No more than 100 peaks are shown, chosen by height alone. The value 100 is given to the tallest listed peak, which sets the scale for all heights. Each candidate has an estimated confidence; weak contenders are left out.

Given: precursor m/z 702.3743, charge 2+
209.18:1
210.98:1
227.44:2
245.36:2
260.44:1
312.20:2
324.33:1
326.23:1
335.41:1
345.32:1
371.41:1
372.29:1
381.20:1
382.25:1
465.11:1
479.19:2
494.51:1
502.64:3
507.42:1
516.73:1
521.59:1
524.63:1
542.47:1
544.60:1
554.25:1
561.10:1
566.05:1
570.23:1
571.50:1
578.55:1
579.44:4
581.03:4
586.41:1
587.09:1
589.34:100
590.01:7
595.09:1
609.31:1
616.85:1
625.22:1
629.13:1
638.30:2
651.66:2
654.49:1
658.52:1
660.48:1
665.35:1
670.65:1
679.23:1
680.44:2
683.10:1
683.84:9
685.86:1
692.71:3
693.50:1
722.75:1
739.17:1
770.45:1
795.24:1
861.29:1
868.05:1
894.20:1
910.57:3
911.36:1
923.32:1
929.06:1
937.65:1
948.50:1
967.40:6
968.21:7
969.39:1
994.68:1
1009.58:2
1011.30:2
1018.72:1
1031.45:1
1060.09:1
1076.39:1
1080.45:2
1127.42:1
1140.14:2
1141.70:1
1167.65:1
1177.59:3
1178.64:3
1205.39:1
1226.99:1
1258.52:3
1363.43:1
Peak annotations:
* 910.57 = y7
* 967.40 = y8 +G
* 1080.45 = y9 +L
* 1177.59 = y10 +P
* 589.34 = y10^2+
* 1178.64 = y10 M+1
Sequences that fit:
1. ILPLGDLNEYEK: 90%
Modified residues: none
Theoretical neutral mass: 1402.7344 Da
Precursor error: -0.2 ppm
Matched intensity: 53%
Bonds covered: 4 of 11

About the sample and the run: organism=Serendipita vermifera MAFF 305830. The sample: method: 2D LC-MS/MS, LTQ Orbitrap. Cleavage enzyme: trypsin. Fragments were measured at unit resolution, so match them within 0.5 m/z.